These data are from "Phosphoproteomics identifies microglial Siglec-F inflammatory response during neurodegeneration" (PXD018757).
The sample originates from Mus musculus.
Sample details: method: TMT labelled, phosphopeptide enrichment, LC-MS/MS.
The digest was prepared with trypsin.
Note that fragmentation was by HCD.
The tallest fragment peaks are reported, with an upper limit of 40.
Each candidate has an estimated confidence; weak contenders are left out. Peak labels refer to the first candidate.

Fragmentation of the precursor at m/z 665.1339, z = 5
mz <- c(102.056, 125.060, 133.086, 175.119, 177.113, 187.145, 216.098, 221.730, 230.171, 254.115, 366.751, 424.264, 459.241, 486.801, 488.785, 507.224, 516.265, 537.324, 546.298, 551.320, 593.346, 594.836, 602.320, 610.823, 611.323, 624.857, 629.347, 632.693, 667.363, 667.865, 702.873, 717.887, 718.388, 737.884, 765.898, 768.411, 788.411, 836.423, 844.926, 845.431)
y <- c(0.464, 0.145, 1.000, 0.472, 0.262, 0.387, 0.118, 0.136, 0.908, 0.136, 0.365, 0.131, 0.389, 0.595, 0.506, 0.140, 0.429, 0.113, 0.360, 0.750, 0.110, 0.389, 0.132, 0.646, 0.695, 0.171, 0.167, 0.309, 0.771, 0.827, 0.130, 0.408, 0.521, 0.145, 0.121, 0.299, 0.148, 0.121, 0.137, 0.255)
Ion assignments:
175.119: y1
366.751: y4^2
424.264: y5^2
488.785: y6^2
546.298: y7^2
610.823: y8^2
667.363: y9^2
717.887: y10^2
768.411: y11^2
459.241: b2
516.265: b3
486.801: b5^2
551.320: b6^2
594.836: b7^2
702.873: b9^2
629.347: b8-H2O^2
844.926: b12-H3PO4^2
216.098: TN internal
102.056: imm. E
230.171: whole tag
611.323: y8^2+i
667.865: y9^2+i
718.388: y10^2+i
845.431: b12-H3PO4^2+i
ID: [TMT6plex]-NDGVK[TMT6plex]ESSES[Phospho]TNTTIEDEDTK[TMT6plex]VR
Probability: 0.40
Could also be: [TMT6plex]-NDGVK[TMT6plex]ESSEST[Phospho]NTTIEDEDTK[TMT6plex]VR (0.30); [TMT6plex]-NDGVK[TMT6plex]ESS[Phospho]ESTNTTIEDEDTK[TMT6plex]VR (0.25)
The peaks do not settle the modification site.
Source protein: Calcium/calmodulin-dependent protein kinase type II subunit alpha (Camk2a, P11798)
Residues: 324-346
Neutral mass: 3320.633 Da